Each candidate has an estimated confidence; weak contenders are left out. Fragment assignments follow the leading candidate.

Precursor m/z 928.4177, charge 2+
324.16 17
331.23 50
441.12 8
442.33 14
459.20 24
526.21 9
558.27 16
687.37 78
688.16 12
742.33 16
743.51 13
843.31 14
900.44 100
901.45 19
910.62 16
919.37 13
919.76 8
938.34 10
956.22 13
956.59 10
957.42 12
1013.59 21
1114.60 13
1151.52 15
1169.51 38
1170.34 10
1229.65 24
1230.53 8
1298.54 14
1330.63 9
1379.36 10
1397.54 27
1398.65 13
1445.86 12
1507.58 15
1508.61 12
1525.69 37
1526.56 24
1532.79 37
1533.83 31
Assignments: 331.23 is y3 +PSK, 459.20 is y4 +Q, 558.27 is y5 +V, 687.37 is y6 +E, 900.44 is y8 +NV, 1013.59 is y9 +I, 1114.60 is y10 +T, 1229.65 is y11 +D, 1330.63 is y12 +T, 1445.86 is y13 +D, 1532.79 is y14 +S, 324.16 is b2 +YC(+57.02), 526.21 is b4 +SD, 742.33 is b6 +TD, 843.31 is b7 +T, 1169.51 is b10 +INV, 1298.54 is b11 +E, 1397.54 is b12 +V, 1525.69 is b13 +Q, 938.34 is b8-H2O, 1151.52 is b10-H2O, 1507.58 is b13-H2O, 919.37 is precursor-H2O^2, 901.45 is y8 13C, 1170.34 is b10 13C, 1230.53 is y11 13C, 1398.65 is b12 13C, 1526.56 is b13 13C, 1533.83 is y14 13C
First choice: YC(+57.02)SDTDTINVEVQPSK
Assignment confidence: very strong
Mods: carbamidomethylation on C2
Molecular formula: C77H122N20O31S
Mass error: -5.2 ppm
Bond coverage: 11 of 15
Measured neutral mass: 1854.821 Da

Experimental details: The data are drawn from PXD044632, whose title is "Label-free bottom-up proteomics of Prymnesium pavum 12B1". Source organism: Prymnesium parvum. Conditions of this sample: strain: 12B1; material: lyophilized cell pellet; extract: tryptic peptides (urea/SDS lysate). Digestion enzyme: trypsin. Spectra from Orbitrap Fusion, fragmentation method CID. Fragments were measured at unit resolution, so match them within 0.5 m/z.